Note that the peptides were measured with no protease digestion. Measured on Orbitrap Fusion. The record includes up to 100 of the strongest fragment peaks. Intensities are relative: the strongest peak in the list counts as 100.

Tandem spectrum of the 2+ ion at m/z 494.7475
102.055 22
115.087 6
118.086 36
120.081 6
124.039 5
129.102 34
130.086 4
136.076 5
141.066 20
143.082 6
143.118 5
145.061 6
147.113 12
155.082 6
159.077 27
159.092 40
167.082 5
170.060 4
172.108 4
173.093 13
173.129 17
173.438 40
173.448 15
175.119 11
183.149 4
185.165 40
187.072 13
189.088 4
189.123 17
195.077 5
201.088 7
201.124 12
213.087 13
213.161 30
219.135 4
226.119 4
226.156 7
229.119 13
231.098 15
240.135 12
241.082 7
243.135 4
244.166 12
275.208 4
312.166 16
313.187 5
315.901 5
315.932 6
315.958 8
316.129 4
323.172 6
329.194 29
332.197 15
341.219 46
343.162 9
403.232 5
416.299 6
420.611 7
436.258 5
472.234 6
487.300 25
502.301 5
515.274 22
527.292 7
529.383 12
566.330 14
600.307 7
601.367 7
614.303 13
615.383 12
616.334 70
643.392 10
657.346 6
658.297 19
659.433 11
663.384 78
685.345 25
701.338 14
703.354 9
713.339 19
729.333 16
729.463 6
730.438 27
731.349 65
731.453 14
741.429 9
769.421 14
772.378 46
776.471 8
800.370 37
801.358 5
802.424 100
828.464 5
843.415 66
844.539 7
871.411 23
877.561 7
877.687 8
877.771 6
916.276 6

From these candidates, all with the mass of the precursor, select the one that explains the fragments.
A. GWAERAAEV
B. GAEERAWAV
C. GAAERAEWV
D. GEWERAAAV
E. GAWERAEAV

D
Totals of matched b and y ions: 2 for A, 4 for B, 3 for C, 10 for D and 4 for E.

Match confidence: 99%
Fragment ions: 102.055 imm E; 118.086 y1; 159.077 a2; 159.092 imm W; 187.072 b2; 189.123 y2; 313.187 y4-H2O; 472.234 internal WER; 487.300 y5; 616.334 y6; 658.297 b5; 701.338 a6; 729.333 b6; 772.378 a7; 800.370 b7; 802.424 y7; 843.415 a8; 871.411 b8